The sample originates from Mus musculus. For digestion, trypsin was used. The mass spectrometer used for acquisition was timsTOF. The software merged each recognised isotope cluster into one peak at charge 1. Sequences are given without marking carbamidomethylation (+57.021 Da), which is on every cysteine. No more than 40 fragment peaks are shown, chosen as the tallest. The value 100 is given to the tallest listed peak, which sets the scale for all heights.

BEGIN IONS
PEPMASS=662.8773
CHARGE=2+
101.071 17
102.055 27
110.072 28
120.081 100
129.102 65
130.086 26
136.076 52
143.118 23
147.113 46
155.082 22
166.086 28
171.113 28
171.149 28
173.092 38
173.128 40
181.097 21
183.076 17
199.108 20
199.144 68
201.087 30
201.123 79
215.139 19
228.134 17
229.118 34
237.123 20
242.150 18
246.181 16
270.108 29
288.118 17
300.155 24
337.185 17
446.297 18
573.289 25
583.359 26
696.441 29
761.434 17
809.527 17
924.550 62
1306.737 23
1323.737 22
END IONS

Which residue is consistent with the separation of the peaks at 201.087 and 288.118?
The residue mass of serine (S) is 87.032, which matches the gap of 87.031.

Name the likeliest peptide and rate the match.
EASIDILHSIVK (prob. 0.99)

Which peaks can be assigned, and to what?
ion	m/z
y1-H2O	129.102
y8	924.550
y1	147.113
a2	173.092
b2	201.087
y6	696.441
b3-H2O	270.108
immonium H	110.072
a1	102.055
y5	583.359
y1-NH3	130.086
y4	446.297
b3	288.118
y7	809.527
b2-H2O	183.076
y2	246.181

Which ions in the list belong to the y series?
y1, y2, y4, y5, y6, y7 and y8.

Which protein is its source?
26S proteasome non-ATPase regulatory subunit 11 (Psmd11, Q8BG32), residues 21 to 32.

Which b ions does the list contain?
b2 and b3.

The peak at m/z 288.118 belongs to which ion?
The ion observed at m/z 288.118 is b3. It represents the first 3 residues (EAS), charge 1+.